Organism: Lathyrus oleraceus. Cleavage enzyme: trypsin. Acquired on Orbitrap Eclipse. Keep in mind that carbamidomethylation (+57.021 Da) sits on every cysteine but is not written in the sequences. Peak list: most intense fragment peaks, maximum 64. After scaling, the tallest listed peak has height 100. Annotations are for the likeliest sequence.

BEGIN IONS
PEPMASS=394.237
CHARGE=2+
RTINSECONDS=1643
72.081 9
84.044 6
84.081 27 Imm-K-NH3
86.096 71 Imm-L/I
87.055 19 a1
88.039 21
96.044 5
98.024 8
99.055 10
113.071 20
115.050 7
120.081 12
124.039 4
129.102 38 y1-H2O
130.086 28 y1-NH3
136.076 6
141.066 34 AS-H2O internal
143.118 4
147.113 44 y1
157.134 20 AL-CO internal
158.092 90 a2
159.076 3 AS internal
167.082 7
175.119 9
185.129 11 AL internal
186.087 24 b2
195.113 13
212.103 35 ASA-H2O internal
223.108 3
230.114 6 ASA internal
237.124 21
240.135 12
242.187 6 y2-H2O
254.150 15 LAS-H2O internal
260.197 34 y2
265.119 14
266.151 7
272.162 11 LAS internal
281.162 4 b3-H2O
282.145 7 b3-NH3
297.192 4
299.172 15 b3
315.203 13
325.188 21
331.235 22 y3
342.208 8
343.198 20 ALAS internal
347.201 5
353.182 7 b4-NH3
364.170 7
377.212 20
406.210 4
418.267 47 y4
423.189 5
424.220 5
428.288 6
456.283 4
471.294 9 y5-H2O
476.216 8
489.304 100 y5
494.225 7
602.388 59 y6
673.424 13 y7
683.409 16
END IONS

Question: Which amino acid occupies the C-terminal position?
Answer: Lysine (K).

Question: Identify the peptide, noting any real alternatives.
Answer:
1. NALASALK (99%)

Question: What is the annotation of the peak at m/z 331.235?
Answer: The peak at m/z 331.235 comes from y3, that is, the last 3 residues (ALK), charge 1+.

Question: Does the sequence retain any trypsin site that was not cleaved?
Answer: Zero missed sites.

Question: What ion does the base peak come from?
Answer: It is y5 at m/z 489.304: the last 5 residues (ASALK), charge 1+.